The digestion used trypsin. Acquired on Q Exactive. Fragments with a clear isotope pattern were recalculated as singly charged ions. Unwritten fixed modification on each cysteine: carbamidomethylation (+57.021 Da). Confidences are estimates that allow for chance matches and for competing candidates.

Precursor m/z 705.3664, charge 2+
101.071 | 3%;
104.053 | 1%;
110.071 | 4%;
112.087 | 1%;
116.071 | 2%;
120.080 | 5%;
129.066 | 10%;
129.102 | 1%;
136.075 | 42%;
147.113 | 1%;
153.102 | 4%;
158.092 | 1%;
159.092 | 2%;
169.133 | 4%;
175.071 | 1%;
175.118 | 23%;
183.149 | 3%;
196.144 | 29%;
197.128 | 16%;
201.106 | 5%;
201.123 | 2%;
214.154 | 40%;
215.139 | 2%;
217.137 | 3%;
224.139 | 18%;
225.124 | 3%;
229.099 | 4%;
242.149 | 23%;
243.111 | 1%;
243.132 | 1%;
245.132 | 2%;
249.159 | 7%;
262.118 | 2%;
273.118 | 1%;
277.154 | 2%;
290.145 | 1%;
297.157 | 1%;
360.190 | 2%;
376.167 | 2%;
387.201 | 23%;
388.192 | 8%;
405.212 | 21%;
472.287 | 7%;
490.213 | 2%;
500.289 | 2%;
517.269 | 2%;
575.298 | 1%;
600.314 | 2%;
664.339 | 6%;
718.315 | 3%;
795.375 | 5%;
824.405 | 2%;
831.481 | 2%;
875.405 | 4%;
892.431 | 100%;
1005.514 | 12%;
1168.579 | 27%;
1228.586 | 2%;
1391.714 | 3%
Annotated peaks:
- y1 +R, 175.118
- y2 +D, 290.145
- y4 +NL, 517.269
- y5 +F, 664.339
- y6 +M, 795.375
- y7 +P, 892.431
- y8 +I, 1005.514
- y9 +Y, 1168.579
- b2 +QI, 242.149
- b3 +Y, 405.212
- y1-NH3, 158.092
- y2-NH3, 273.118
- y7-NH3, 875.405
- b2-H2O, 224.139
- b2-NH3, 225.124
- b3-H2O, 387.201
- b4-H2O, 500.289
- a1, 101.071
- a2, 214.154
- internal PM-CO, 201.106
- internal PM, 229.099
- internal IY-CO, 249.159
- internal FN, 262.118
- internal IY, 277.154
- internal PMF, 376.167
- internal PMFN, 490.213
- M immonium, 104.053
- R-NH3 immonium, 112.087
- F immonium, 120.080
- Y immonium, 136.075
Candidates:
  QIYIPMFNLDR (confidence 99%)
Mods: none
Chemical formula: C65H100N16O17S
Calculated mass: 1408.7173 Da
Precursor error: +0.7 ppm
Explained intensity: 76%
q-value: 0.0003
Measured neutral mass: 1408.718 Da